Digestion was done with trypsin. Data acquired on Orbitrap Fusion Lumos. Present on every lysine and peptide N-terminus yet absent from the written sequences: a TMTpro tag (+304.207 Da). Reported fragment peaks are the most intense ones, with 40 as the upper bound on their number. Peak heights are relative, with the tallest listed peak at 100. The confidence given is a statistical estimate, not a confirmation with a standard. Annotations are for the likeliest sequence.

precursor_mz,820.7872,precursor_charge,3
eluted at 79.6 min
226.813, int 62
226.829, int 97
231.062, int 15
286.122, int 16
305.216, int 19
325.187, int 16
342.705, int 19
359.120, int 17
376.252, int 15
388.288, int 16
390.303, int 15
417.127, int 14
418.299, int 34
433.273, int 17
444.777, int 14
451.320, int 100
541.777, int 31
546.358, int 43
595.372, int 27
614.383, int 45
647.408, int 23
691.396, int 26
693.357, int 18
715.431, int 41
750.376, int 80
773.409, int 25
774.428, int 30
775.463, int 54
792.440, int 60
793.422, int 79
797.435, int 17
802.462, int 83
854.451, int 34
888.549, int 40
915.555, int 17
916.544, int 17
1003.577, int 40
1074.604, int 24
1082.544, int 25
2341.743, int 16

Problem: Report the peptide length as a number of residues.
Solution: The peptide has 16 residues.

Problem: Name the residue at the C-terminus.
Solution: Residue: lysine (K).

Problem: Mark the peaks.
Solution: 231.062: internal DD, 305.216: cleaved tag, 359.120: internal DDQ, 390.303: a1, 417.127: internal DADD, 418.299: b1, 451.320: y1, 546.358: b2, 614.383: y2, 647.408: b3, 715.431: y3, 775.463: b4, 802.462: y4, 888.549: b5, 915.555: y5, 1003.577: b6, 1074.604: b7

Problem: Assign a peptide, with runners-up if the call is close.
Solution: IQTQLDADDQLLSTYK
Confidence: 0.99
Runners-up: nothing close

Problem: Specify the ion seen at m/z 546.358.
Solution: The ion b2 accounts for m/z 546.358: the first 2 residues (IQ), charge 1+.

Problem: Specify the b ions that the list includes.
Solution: b1, b2, b3, b4, b5, b6 and b7.

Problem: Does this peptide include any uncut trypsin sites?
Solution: No missed sites.

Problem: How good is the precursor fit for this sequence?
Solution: Referenced to the computed m/z of 820.7874, the error is -0.3 ppm.